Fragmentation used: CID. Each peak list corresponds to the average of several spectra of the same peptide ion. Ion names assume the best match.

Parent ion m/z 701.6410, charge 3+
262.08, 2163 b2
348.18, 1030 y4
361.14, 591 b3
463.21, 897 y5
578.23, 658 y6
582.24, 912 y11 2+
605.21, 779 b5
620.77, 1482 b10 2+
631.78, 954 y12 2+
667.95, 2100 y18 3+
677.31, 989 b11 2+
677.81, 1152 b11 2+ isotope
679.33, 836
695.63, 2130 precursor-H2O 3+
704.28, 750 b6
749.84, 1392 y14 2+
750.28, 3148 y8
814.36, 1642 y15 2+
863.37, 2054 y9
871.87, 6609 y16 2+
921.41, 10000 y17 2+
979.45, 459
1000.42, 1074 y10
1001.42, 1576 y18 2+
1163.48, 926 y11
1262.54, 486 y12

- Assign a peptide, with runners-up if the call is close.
  * TC(+57.02)VDEVHVYHLGDDDGSGK - confident